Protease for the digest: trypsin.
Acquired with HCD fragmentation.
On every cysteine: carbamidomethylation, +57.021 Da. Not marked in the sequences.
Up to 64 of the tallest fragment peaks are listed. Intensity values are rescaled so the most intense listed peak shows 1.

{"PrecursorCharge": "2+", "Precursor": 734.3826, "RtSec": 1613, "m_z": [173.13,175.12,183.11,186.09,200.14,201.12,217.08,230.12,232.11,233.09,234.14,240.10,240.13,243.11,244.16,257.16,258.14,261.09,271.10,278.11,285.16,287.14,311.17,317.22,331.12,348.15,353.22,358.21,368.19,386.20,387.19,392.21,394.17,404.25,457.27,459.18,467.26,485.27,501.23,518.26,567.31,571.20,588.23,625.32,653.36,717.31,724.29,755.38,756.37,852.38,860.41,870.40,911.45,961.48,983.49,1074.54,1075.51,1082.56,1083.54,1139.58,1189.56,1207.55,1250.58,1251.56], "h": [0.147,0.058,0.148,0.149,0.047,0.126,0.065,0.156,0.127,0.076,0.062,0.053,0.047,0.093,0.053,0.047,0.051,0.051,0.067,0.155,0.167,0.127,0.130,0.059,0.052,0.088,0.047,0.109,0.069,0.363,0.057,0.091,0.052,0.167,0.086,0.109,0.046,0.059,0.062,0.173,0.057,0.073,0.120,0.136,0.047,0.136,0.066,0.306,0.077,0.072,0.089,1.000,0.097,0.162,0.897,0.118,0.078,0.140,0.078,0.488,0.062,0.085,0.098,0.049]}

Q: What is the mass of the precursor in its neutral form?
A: The calculation (m/z − 1.00728) × 2 returns 1466.751 Da.

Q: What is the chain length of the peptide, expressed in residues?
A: Peptide length = 14 residues.

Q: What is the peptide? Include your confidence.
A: VTQGVIN[Deamidated]GMYSGIK [0.98]

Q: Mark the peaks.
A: y3 317.22, y4 404.25, y5 567.31, y7 755.38, y8 870.40, y9 983.49, y10 1082.56, y11 1139.58, b2 201.12, b4 386.20, b5 485.27, y12-H2O^2 625.32, b2-H2O 183.11, b3-H2O 311.17, b4-H2O 368.19, b5-H2O 467.26, a2 173.13, a4 358.21, internal QG 186.09, internal TQ 230.12, internal QGV 285.16, internal TQG 287.14